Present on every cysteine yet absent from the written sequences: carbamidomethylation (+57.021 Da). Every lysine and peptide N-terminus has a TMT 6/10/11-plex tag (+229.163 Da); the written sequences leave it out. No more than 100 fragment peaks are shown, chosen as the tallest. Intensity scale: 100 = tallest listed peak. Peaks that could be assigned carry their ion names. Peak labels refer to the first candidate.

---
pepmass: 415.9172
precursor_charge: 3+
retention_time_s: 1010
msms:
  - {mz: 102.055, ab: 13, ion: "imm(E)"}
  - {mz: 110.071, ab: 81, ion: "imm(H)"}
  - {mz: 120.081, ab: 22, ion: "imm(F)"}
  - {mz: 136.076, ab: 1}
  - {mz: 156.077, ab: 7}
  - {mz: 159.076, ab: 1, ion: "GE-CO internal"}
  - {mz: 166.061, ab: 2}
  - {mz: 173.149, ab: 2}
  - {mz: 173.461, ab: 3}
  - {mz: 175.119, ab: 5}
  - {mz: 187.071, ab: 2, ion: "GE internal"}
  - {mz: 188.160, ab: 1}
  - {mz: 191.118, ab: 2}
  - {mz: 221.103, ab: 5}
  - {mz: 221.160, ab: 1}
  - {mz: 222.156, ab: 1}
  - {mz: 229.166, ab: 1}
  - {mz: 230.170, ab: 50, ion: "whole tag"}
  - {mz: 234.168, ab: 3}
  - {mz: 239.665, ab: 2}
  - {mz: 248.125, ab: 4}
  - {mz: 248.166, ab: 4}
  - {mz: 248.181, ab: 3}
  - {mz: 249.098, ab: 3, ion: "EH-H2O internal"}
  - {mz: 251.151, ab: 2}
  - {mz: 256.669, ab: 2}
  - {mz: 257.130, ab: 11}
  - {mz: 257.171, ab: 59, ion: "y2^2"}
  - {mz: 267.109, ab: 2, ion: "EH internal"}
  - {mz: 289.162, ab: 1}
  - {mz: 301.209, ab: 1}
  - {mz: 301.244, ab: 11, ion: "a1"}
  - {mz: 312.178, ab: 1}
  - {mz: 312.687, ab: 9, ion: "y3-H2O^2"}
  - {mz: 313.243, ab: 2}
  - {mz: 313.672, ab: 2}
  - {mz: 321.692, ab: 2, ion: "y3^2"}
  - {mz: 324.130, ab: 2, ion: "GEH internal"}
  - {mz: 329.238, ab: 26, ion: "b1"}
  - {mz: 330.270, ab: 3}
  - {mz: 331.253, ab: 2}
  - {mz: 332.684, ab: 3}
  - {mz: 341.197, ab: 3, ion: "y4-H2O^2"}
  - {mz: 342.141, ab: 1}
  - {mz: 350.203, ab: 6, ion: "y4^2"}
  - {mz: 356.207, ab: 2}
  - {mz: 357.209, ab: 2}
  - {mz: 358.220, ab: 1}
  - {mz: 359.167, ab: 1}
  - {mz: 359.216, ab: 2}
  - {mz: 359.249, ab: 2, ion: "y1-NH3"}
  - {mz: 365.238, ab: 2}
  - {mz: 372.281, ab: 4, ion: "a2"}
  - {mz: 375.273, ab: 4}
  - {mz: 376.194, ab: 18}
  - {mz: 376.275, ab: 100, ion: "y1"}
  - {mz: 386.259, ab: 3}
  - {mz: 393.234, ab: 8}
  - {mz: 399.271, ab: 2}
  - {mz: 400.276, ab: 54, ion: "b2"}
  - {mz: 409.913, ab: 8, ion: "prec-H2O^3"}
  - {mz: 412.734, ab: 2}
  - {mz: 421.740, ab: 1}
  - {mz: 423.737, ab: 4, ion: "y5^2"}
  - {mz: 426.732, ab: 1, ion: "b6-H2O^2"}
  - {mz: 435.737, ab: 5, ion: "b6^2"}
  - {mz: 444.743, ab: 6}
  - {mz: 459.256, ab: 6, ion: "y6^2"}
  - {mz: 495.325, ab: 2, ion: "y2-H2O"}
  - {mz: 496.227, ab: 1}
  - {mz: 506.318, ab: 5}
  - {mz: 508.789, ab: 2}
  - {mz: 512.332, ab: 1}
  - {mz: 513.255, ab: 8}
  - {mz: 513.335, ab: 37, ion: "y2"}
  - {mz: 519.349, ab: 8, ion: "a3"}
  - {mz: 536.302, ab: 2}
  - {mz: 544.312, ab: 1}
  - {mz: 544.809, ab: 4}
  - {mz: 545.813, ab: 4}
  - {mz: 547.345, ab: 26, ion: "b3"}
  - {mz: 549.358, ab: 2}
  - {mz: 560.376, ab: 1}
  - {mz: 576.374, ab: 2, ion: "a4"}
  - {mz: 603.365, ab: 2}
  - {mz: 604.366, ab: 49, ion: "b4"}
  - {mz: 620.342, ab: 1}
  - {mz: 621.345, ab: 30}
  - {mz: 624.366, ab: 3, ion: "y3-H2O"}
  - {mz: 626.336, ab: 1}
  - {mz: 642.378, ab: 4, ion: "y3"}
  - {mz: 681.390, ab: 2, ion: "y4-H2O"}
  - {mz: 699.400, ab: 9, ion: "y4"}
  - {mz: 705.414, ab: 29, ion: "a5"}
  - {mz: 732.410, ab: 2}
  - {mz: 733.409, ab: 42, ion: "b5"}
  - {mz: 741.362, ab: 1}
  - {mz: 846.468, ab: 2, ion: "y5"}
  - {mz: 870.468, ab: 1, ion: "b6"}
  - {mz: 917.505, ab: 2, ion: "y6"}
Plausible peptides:
* VAFGEHK, high
Mods: only the fixed ones | Formula: C52[13C]8H94N12[15N]2O14 | Calculated monoisotopic mass: 1244.7283 Da | Cleavages seen: 6 of 6 | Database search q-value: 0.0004 | Protein match: Outer dynein arm-docking complex subunit 2 (ODAD2, Q5T2S8) | Position in protein: 957-963 | Neutral mass: 1244.730 Da
Probable second peptide in the scan: YIDLHSNR/3 at m/z 416.23, with y1 175.12, y2 289.16, y3 376.19, b2 506.32, y4 513.26, b3 621.35, y5 626.34, y6 741.36

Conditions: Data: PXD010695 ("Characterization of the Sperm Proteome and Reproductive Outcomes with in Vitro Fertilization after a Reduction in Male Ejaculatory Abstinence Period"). Sample organism: Homo sapiens. The digestion used trypsin. Spectra were acquired by HCD fragmentation; the instrument was Orbitrap Fusion.